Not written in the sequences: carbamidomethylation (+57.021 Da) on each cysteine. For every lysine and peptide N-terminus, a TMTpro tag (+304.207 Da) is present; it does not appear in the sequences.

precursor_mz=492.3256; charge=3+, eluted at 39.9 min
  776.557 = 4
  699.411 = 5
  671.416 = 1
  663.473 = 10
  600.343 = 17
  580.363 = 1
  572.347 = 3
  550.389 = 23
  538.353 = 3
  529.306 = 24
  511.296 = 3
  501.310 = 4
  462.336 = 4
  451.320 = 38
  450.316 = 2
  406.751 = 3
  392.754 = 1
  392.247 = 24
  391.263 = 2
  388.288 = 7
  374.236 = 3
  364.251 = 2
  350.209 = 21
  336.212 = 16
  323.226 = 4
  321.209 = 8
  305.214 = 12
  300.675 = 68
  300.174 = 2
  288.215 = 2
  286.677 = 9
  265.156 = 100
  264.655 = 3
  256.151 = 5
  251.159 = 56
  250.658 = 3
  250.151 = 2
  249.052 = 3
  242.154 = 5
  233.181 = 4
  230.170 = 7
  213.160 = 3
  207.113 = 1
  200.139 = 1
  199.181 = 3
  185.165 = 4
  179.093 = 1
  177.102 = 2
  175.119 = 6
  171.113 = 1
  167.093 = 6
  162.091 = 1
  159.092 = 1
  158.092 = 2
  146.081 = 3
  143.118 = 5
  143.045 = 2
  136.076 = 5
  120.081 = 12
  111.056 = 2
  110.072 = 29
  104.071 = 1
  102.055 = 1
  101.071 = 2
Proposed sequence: SHAVLLVK (confident)
Modifications: only the fixed ones | Elemental formula: C56[13C]14H121N13[15N]4O16 | Error: +1.4 ppm | Cleavages seen: 7 of 7 | Organism: Homo sapiens | Precursor neutral mass: 1473.955 Da
Identified fragments: 110.072 [immonium H]; 143.118 [int(AV-CO)]; 171.113 [int(AV)]; 185.165 [int(VL-CO)]; 213.160 [int(VL)]; 256.151 [b2-H2O++]; 265.156 [b2++]; 300.675 [b3++]; 305.214 [tag ion]; 350.209 [b4++]; 364.251 [a1+]; 392.247 [b1+]; 406.751 [b5++]; 451.320 [y1+]; 501.310 [a2+]; 511.296 [b2-H2O+]; 529.306 [b2+]; 550.389 [y2+]; 572.347 [a3+]; 600.343 [b3+]; 663.473 [y3+]; 671.416 [a4+]; 699.411 [b4+]; 776.557 [y4+]

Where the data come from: organism=Homo sapiens. Peptides were produced with trypsin as the protease. Which instrument and fragmentation? Q Exactive and HCD.